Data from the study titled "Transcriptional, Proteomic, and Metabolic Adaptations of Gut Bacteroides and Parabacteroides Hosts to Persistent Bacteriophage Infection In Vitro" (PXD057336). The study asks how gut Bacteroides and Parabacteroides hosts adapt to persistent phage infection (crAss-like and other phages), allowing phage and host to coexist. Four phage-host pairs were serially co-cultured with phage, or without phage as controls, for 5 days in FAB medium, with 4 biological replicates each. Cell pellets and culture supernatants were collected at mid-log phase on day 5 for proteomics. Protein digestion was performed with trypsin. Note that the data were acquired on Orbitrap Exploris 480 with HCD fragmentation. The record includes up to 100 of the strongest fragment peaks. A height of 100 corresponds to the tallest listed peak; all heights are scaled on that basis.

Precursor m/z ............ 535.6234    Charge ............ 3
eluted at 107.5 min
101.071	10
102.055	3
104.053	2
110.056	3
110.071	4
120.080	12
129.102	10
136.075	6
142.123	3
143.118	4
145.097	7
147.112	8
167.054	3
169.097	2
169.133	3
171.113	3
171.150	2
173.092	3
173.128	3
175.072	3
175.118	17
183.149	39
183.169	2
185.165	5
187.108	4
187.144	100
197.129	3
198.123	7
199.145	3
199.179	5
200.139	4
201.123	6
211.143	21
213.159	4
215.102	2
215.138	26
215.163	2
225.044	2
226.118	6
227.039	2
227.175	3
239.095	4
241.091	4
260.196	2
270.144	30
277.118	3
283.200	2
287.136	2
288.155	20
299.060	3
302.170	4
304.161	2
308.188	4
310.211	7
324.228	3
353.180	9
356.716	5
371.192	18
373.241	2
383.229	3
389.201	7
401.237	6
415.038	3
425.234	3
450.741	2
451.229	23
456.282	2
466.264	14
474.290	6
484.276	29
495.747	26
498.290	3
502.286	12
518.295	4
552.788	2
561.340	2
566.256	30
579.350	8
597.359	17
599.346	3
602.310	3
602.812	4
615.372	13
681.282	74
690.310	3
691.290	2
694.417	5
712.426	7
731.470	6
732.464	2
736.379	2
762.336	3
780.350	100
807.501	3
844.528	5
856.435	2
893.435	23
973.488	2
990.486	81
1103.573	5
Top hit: TISSILPIVDDFER
ID confidence: confident
Close rivals: none found
Elemental formula: C72H117N17O24 | Calculated monoisotopic mass: 1603.8457 Da | Precursor error: +1.6 ppm | Protein match: Protein GrpE (grpE, A0A412XUZ5) | Position in protein: 108-121 | Protein's organism: Bacteroides intestinalis | Observed mass: 1603.848 Da
Ion assignments: 102.055 -> E immonium, 120.080 -> F immonium, 173.128 -> IS-CO internal, 175.072 -> SS internal, 175.118 -> y1, 183.149 -> LP-CO internal, 185.165 -> IV-CO internal, 187.108 -> VD-CO internal, 187.144 -> a2, 197.129 -> b2-H2O, 199.179 -> IL-CO internal, 201.123 -> IS internal, 211.143 -> LP internal, 213.159 -> IV internal, 215.102 -> VD internal, 215.138 -> b2, 226.118 -> y3 2+, 227.175 -> IL internal, 270.144 -> ISS-H2O internal, 277.118 -> FE internal, 287.136 -> y2-NH3, 288.155 -> ISS internal, 302.170 -> b3, 304.161 -> y2, 310.211 -> PIV internal, 324.228 -> ILP internal, 371.192 -> b4-H2O, 389.201 -> b4, 401.237 -> ISSI internal, 451.229 -> y3, 474.290 -> a5, 484.276 -> b5-H2O, 495.747 -> y8 2+, 502.286 -> b5, 566.256 -> y4, 597.359 -> b6-H2O, 615.372 -> b6, 681.282 -> y5, 694.417 -> b7-H2O, 712.426 -> b7, 762.336 -> y6-H2O, 780.350 -> y6, 807.501 -> b8-H2O, 893.435 -> y7, 990.486 -> y8, 1103.573 -> y9